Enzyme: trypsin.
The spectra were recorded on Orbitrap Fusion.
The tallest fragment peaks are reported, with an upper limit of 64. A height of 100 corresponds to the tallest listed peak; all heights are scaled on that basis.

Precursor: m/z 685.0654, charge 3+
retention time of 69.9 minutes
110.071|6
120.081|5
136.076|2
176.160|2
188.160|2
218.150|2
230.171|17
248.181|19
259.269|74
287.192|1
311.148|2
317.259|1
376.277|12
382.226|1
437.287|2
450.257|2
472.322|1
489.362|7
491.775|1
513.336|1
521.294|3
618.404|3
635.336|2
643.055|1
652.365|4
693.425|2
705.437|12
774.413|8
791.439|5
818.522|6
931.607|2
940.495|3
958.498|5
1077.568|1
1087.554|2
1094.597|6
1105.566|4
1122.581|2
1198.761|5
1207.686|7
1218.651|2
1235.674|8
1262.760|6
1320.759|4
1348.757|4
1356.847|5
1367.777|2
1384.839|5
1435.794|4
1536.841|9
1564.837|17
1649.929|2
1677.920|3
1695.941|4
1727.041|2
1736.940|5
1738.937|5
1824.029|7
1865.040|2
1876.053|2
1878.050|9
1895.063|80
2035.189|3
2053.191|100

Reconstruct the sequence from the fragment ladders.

With a charge of 3+, the precursor at m/z 685.0654 amounts to 2052.174 Da as a neutral molecule.

Here is the y series, read from the C-terminus and starting from water plus a proton (19.018):
y1 376.277: +357.259 = K(+229.16)
y2 489.362: +113.085 = L/I
y3 618.404: +129.042 = E
y4 705.437: +87.033 = S
y5 818.522: +113.085 = L/I
y6 931.607: +113.085 = L/I
y? 1262.760: +331.153 = a stretch of undetermined residues
Difference between MH+ and the last y ion: 790.42 = a stretch of undetermined residues

b ions, from the N-terminus, starting at a proton (1.007):
b1 287.192: +286.185 = G with the terminal +229.16
b2 450.257: +163.065 = Y
b3 521.294: +71.037 = A
b4 635.336: +114.042 = N
b5 791.439: +156.103 = R
b? 1235.674: +444.235 = a stretch of undetermined residues
b? 1348.757: +113.083 = L/I
b? 1435.794: +87.037 = S
b? 1564.837: +129.043 = E
b? 1677.920: +113.083 = L/I
Last b -> MH+ - H2O (whole peptide): 357.25 = K(+229.16)

So far the sequence reads [TMT6plex]-GYANR<gap 331.153>LLSELK[TMT6plex], with masses in place of the unread parts. I and L are not distinguished.

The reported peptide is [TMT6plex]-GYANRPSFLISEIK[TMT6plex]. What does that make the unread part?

331.153: PSF, 331.153 by calculation
The whole peptide comes to 2052.177 Da, against 2052.174 measured.

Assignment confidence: very strong, 99%
Peak assignments: 2053.191: prec | 1564.837: b12 | 230.171: tag ion | 376.277: y1 | 705.437: y4 | 1536.841: a12 | 774.413: b5-NH3 | 1235.674: b9 | 489.362: y2 | 1207.686: a9 | 818.522: y5 | 1262.760: y9 | 791.439: b5 | 120.081: imm F | 958.498: b7-NH3 | 1105.566: b8-NH3 | 1348.757: b10 | 1320.759: a10 | 1435.794: b11 | 618.404: y3 | 521.294: b3 | 1677.920: b13 | 450.257: b2 | 931.607: y6 | 635.336: b4 | 1218.651: b9-NH3 | 136.076: imm Y | 1649.929: a13 | 287.192: b1